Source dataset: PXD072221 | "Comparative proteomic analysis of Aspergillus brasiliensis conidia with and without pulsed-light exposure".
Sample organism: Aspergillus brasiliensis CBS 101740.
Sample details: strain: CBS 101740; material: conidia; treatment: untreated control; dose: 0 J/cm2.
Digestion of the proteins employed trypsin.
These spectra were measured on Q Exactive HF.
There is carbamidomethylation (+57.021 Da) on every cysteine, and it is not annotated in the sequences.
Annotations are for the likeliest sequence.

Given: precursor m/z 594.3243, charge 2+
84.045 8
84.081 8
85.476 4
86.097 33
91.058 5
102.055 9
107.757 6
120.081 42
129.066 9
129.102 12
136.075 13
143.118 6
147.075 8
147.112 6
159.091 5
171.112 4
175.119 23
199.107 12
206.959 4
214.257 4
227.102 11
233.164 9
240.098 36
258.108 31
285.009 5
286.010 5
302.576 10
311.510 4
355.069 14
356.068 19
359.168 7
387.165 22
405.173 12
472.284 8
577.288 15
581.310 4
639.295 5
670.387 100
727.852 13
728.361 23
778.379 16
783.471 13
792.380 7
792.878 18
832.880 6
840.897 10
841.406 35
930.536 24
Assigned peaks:
175.119 y1 +R
472.284 y4 +PVT
670.387 y6 +PT
783.471 y7 +L
930.536 y8 +F
258.108 b2 +EQ
405.173 b3 +F
240.098 b2-H2O
387.165 b3-H2O
102.055 a1
171.112 PT-CO internal
199.107 PT internal
84.045 immonium E-H2O
86.097 immonium L/I
120.081 immonium F
Sequences that fit:
1. EQFLPTPVTR, very strong, 99%
Monoisotopic mass: 1186.6346 Da | Precursor mass error: -0.5 ppm | Share of listed intensity explained: 53% | Protein: Phosphotransferase (ASPBRDRAFT_136807, A0A1L9U595) | Location: 83-92 | Organism: Aspergillus brasiliensis | Order taken from the database: E1-Q2, P5-T6, P7-T9